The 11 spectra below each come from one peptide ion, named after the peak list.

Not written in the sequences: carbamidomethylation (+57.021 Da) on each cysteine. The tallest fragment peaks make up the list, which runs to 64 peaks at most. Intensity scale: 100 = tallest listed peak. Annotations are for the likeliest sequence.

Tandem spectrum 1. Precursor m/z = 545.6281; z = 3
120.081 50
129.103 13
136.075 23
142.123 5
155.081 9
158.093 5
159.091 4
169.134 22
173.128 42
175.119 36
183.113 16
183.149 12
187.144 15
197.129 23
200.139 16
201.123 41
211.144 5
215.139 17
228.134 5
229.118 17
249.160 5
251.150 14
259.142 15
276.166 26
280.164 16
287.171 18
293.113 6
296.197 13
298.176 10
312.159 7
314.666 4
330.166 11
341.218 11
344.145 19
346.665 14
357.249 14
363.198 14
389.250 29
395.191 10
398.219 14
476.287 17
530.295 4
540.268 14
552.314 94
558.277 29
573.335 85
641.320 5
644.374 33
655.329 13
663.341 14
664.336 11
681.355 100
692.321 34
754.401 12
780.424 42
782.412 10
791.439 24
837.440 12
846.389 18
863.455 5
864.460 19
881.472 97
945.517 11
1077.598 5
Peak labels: y1 175.119; y2 276.166; y3 389.250; y4 552.314; y5 681.355; y6 780.424; y7 881.472; y9 1077.598; b2 215.139; b5 558.277; b6 655.329; b7 754.401; y1-17 158.093; y2-17 259.142; y5-18 663.341; y5-17 664.336; y7-18 863.455; y9-18^2 530.295; b2-18 197.129; b3-18 296.197; b5-18 540.268; b8-18 837.440; a2 187.144; internal TV-28 173.128; internal TV-18 183.113; internal TV 201.123; internal VE 229.118; internal PVT-18 280.164; internal EY 293.113; internal PVT 298.176; internal TVE 330.166; internal VED 344.145; imm(Y) 136.075
Peptide: LTVEDPVTVEYITR
Conf.: very strong
Other candidates: -
Monoisotopic mass: 1633.8563 Da | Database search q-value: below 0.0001 | Precursor neutral mass: 1633.862 Da

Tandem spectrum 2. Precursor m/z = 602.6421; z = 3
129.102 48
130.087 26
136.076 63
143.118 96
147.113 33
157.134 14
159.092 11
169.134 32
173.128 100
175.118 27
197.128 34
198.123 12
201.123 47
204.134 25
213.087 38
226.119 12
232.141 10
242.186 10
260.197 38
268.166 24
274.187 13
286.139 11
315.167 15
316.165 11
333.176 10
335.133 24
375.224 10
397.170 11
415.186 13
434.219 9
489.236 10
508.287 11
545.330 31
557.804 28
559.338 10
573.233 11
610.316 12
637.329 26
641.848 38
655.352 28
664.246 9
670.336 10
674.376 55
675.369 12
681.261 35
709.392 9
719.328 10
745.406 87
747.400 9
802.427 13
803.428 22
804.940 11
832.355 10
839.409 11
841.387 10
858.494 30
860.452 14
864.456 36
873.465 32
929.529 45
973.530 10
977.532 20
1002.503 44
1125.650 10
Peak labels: y1 147.113; y2 260.197; y3 375.224; y5 545.330; y6 674.376; y7 745.406; y8 858.494; y9 929.529; y11 1125.650; b3 335.133; b6 681.261; y1-18 129.102; y1-17 130.087; y2-18 242.186; b6-17 664.246; internal PVA 268.166; internal GLD 286.139; imm(Y) 136.076
Peptide: NGYSCVPVALAEGLDIK
Conf.: very strong
Other candidates: -
Monoisotopic mass: 1804.9029 Da | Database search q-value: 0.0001 | Precursor neutral mass: 1804.904 Da

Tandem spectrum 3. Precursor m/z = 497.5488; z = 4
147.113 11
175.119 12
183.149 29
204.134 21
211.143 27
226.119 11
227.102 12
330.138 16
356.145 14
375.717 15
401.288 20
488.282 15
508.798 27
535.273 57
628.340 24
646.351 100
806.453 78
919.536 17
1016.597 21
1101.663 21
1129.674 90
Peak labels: y1 147.113; y2 204.134; y5 488.282; y7 646.351; b2 211.143; b11 1129.674; y7-18 628.340; a2 183.149; internal GTNG 330.138
Peptide: LPIPRPGEVLGLVGTNGIGK
Conf.: strong
Other candidates: -
Monoisotopic mass: 1986.1626 Da | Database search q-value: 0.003 | Precursor neutral mass: 1986.166 Da

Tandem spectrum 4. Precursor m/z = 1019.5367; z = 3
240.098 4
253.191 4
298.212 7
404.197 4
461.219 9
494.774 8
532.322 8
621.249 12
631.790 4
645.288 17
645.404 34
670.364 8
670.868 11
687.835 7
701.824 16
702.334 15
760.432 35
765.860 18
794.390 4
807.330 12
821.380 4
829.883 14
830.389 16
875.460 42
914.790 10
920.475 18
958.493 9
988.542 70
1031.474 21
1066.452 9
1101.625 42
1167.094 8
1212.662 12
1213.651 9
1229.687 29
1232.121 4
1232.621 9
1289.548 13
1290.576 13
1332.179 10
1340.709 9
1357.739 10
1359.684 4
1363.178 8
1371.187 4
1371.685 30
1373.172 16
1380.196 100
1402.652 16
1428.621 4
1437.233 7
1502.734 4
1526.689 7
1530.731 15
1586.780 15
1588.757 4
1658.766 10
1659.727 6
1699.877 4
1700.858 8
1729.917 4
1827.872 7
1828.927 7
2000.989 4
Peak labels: y4 532.322; y5 645.404; y6 760.432; y7 875.460; y8 988.542; y8^2 494.774; y9 1101.625; y10 1229.687; y11 1357.739; y19^2 1167.094; y23^2 1380.196; b3 298.212; b11 1213.651; b14 1586.780; b15 1699.877; y10-17 1212.662; y11-17 1340.709; y11-18^2 670.364; y11-17^2 670.868; y23-18^2 1371.187; y23-17^2 1371.685
Peptide: ALIPSLEGRFEDEELQQILDDIQTKR
Conf.: strong
Other candidates: -
Monoisotopic mass: 3055.5826 Da | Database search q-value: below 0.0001 | Precursor neutral mass: 3055.588 Da

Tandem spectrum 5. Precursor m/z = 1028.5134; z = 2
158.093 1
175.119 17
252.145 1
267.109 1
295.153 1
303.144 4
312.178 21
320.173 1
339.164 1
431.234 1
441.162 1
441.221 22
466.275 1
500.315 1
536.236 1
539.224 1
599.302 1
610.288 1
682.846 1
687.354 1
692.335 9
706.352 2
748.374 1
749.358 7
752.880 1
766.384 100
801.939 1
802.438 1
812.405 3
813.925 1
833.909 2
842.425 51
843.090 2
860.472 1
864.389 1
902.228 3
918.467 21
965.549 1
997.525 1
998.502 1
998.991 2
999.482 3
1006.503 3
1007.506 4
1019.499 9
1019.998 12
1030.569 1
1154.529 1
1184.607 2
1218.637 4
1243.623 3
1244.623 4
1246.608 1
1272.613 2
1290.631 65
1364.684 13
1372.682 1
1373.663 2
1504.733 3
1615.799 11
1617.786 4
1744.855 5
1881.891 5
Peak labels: y1 175.119; y2 312.178; y3 441.221; y6 766.384; y12 1364.684; y12^2 682.846; y14^2 842.425; b5 536.236; b6 692.335; b12 1290.631; b15 1615.799; b16 1744.855; b17 1881.891; y1-17 158.093; y2-17 295.153; y4-17 539.224; y6-18 748.374; y6-17 749.358; y7-17 864.389; y14-17^2 833.909; b12-18 1272.613; precursor-18^2 1019.499; precursor-17^2 1019.998; internal EH 267.109; internal YR 320.173; internal PLTTAD 599.302
Peptide: GSLDYRPLTTADPIDEHR
Conf.: strong
Other candidates: -
Monoisotopic mass: 2055.0021 Da | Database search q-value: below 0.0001 | Precursor neutral mass: 2055.012 Da

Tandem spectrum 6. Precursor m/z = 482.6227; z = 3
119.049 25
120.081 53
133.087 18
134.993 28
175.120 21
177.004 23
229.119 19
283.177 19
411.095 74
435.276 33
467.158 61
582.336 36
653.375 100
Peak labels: y1 175.120; y3 435.276; y4 582.336; y5 653.375; b2 229.119; imm(F) 120.081
Peptide: LDLAGPLLAFLFR
Conf.: strong
Other candidates: -
Monoisotopic mass: 1444.8442 Da | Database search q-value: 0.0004 | Precursor neutral mass: 1444.846 Da

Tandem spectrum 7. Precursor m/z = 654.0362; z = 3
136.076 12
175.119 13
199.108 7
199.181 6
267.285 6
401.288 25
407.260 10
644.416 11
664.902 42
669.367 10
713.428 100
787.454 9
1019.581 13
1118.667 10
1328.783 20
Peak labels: y1 175.119; y3 401.288; y5 644.416; y8 1019.581; y9 1118.667; y11 1328.783; y11^2 664.902; y12^2 713.428; internal TP 199.108; internal PPLVDF 669.367
Peptide: FGQTTPPLVDFLKDILR
Conf.: strong
Other candidates: -
Monoisotopic mass: 1959.0829 Da | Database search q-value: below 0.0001 | Precursor neutral mass: 1959.087 Da

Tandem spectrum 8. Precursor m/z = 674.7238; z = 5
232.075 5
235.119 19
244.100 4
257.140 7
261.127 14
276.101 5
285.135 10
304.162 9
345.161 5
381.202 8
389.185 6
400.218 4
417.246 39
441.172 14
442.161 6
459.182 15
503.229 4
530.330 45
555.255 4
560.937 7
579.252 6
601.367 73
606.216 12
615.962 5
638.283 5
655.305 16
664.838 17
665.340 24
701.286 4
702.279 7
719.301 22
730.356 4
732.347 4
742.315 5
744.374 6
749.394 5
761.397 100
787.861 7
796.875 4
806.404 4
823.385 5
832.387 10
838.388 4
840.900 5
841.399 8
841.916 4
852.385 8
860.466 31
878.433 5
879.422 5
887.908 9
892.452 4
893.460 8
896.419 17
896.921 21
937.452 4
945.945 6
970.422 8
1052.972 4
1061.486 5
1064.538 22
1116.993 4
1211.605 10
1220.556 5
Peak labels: y2 304.162; y3 417.246; y4 530.330; y5 601.367; y6 761.397; y6^2 381.202; y7 860.466; y20^3 806.404; b2 261.127; b3 389.185; b4 503.229; b6 719.301; y3-17 400.218; y6-17 744.374; b6-64 655.305; b6-18 701.286; b6-17 702.279; internal CA 232.075; internal PH 235.119; internal M(ox)Q 276.101; internal CAI 345.161; internal QNTD 459.182; internal PHSQE 579.252; internal PHSQEY 742.315
Peptide: IM(ox)QNTDPHSQEYVEHLKDEAQVCAIIER
Conf.: strong
Other candidates: -
Monoisotopic mass: 3368.5765 Da | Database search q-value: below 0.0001 | Precursor neutral mass: 3368.583 Da

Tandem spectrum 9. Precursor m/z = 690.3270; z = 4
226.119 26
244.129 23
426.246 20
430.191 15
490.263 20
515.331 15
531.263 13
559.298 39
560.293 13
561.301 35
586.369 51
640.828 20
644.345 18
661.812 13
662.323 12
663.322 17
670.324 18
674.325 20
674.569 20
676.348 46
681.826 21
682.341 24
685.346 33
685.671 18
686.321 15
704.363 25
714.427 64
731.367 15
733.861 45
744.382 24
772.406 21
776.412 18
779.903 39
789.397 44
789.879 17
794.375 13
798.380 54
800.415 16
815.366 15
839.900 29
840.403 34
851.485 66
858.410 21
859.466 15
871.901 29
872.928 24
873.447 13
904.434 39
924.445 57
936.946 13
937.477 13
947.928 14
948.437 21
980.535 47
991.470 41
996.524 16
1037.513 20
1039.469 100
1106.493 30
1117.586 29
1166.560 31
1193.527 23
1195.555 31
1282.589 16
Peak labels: y4 515.331; y5 586.369; y6 714.427; y7 851.485; y7^2 426.246; y8 980.535; y9 1117.586; y9^2 559.298; y10^2 640.828; y11^2 676.348; y12^2 733.861; y13^2 798.380; y14^2 871.901; b4 430.191; b7 800.415; y14-64^2 839.900; precursor-64^4 674.325; y14-64^2 isotope 840.403
Peptide: DAKDKLESEM(ox)EDAYHEHQANLLR
Conf.: very strong
Other candidates: -
Monoisotopic mass: 2757.2664 Da | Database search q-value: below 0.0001 | Precursor neutral mass: 2757.279 Da

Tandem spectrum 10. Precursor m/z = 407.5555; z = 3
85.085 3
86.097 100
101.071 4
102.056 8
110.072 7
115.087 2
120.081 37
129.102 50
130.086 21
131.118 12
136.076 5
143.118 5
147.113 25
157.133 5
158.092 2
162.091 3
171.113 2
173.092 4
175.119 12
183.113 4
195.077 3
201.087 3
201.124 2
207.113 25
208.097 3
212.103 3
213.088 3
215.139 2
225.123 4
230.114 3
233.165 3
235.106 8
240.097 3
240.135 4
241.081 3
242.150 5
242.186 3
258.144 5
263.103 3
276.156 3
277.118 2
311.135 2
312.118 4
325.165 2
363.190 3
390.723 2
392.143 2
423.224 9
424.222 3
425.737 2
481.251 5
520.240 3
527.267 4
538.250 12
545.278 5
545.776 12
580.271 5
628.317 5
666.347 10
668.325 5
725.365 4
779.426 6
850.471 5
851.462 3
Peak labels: y1 147.113; y2 276.156; y3 423.224; y4 538.250; y5 666.347; y6 779.426; y7 850.471; y7^2 425.737; b2 242.150; y1-18 129.102; y1-17 130.086; y2-18 258.144; y4-18 520.240; y5-17^2 325.165; y8-18^2 481.251; y9-18^2 545.278; y9-17^2 545.776; b2-17 225.123; b4-18 424.222; internal EA-28 173.092; internal EA 201.087; internal DF-28 235.106; internal LK 242.186; internal DF 263.103; internal FE 277.118; internal DFE 392.143; imm(L/I) 86.097; imm(Q) 101.071; imm(E) 102.056; imm(F) 120.081
Peptide: LQEALKDFEK
Conf.: very strong
Other candidates: -
Monoisotopic mass: 1219.6449 Da | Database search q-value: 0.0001 | Precursor neutral mass: 1219.645 Da

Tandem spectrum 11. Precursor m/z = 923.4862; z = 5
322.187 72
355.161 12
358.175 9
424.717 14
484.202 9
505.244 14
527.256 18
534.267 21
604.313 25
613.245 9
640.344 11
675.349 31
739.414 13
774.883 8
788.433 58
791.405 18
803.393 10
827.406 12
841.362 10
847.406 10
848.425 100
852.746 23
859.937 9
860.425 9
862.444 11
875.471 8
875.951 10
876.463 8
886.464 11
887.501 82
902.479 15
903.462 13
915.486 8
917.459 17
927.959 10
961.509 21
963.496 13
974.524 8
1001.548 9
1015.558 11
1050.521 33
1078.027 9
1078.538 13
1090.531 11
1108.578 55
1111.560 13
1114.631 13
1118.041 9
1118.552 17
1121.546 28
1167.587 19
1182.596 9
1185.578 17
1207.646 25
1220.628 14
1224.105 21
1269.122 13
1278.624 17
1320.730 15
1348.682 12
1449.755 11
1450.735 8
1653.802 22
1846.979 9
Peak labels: y7 848.425; y7^2 424.717; y8 961.509; y9 1108.578; y10 1207.646; y11 1320.730; y15^2 875.471; y16 1846.979; y17^2 974.524; b8 902.479; b9 1015.558; b10 1114.631; y16-17^2 915.486; internal PQE 355.161; internal PPY 358.175; internal PQEE 484.202; internal PPYF 505.244; internal PPYFV 604.313; internal PQEEE 613.245; internal PPGFQL 640.344; internal PPYFVA 675.349
Peptide: NIPPYFVALVPQEEELDDQKIQVTPPGFQLVFLPFADDKR
Conf.: strong
Other candidates: -
Monoisotopic mass: 4612.3894 Da | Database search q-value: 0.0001 | Precursor neutral mass: 4612.395 Da

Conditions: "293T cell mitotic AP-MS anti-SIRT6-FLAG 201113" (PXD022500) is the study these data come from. This sample is of Homo sapiens origin. The study asks how SIRT6 and the anaphase-promoting complex (APC/C) regulate each other during mitosis. HEK293T cells stably expressing FLAG-tagged SIRT6 or an empty vector were arrested in mitosis with paclitaxel, and anti-FLAG immunoprecipitates were analysed by affinity purification mass spectrometry to find SIRT6 interaction partners. Sample conditions: strain: HEK293T; material: cells; treatment: paclitaxel (mitotic arrest); time: mitosis; medium: DMEM with 10% fetal bovine serum; extract: anti-FLAG immunoprecipitation, in-gel digest. Peptides were produced with trypsin as the protease. Which instrument and fragmentation? Q Exactive HF and HCD.